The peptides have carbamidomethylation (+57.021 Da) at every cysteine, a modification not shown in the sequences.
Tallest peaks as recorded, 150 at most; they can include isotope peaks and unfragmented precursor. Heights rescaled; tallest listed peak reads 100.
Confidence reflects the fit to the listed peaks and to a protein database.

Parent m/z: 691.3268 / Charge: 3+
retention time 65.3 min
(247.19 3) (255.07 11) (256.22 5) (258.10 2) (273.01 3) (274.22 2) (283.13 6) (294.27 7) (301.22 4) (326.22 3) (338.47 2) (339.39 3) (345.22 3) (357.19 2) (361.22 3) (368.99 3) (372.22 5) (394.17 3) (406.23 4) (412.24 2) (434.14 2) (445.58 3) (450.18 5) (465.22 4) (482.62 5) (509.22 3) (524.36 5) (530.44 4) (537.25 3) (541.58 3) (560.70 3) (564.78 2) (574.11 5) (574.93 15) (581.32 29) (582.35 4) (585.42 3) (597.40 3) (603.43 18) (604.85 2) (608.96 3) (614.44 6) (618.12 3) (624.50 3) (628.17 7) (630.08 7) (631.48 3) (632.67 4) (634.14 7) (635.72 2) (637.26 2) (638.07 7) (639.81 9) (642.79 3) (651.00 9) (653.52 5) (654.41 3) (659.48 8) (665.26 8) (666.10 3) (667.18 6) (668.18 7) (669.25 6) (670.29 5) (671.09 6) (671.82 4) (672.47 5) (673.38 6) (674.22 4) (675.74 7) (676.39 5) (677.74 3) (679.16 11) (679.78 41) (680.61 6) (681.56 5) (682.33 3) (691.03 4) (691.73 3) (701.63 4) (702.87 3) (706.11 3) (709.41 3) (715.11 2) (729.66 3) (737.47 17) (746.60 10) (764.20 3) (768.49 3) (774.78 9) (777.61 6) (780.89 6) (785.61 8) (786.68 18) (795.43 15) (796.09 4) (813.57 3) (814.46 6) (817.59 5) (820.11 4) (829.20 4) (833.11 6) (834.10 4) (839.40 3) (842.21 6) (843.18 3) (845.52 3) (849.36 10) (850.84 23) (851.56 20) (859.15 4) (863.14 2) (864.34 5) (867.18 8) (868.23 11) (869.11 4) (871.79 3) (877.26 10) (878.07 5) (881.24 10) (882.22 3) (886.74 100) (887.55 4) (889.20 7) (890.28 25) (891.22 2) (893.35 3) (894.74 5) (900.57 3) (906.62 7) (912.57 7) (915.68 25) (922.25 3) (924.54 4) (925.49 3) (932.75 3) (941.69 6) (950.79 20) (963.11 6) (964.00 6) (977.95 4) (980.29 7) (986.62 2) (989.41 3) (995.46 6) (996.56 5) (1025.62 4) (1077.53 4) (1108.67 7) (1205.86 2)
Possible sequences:
* GDGAAENVMPLAETLGTEFK + a sodium ion in place of a proton (+21.982 Da) (site open)	90%
Observed mass: 2070.959 Da
Fragment annotation: 886.74 -> y16(2+), 581.32 -> y5, 890.28 -> b18(2+), 850.84 -> y15(2+), 950.79 -> y18(2+), 603.43 -> y11(2+), 737.47 -> b15-18(2+), 795.43 -> y7, 574.93 -> b12(2+), 849.36 -> b9-18, 746.60 -> b15(2+), 774.78 -> b16(2+), 867.18 -> b9, 294.27 -> y2, 1108.67 -> y10, 995.46 -> y9, 524.36 -> y4, 372.22 -> b5, 582.35 -> y5 M+1, 924.54 -> y8, 1077.53 -> b11, 301.22 -> b4, 925.49 -> y8 M+1, 637.26 -> b7

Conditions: Species of origin: Trypanosoma brucei brucei TREU927. Conditions of this sample: strain: TREU927; material: affinity-purified mitoribosomal small subunit assembly intermediate. Protease used: trypsin. The instrument used was LTQ Orbitrap Elite. Expect fragment mass errors of up to 0.5 m/z.